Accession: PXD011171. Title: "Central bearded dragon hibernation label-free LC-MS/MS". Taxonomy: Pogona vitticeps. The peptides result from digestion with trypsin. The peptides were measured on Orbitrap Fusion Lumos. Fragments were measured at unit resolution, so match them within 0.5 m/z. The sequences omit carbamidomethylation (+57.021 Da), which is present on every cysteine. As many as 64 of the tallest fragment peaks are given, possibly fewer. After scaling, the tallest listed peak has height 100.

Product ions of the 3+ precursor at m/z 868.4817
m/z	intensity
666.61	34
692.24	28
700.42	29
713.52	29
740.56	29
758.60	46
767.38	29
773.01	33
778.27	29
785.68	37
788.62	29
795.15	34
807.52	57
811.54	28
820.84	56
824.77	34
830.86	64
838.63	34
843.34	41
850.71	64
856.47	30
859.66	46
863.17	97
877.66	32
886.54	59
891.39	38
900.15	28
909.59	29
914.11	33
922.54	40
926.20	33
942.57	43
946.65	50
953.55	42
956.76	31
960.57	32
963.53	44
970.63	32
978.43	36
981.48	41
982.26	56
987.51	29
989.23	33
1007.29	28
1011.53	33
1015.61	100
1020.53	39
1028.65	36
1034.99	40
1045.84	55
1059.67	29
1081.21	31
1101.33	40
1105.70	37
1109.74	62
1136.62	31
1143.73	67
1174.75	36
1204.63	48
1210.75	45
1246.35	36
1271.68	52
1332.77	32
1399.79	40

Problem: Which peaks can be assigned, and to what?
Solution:
y6 758.60
y7 +Q 886.54
y8 +E 1015.61
y9 +K 1143.73
y10 +Q 1271.68
y11 +Q 1399.79
y11(2+) 700.42
y13(2+) +AV 785.68
y15(2+) +LA 877.66
y17(2+) +AH 981.48
y18(2+) +K 1045.84
y20(2+) +EE 1174.75
b7 713.52
b9 +HL 963.53
b11 +AA 1105.70
b12 +V 1204.63
b13 +Q 1332.77
b15(2+) +QK 795.15
b16(2+) +E 859.66
b18(2+) +QQ 987.51
y6-H2O or y19(3+) 740.56

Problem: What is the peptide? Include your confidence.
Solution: IAAEEKAHLAAVQQKEQQLLQTR
Confidence: 0.99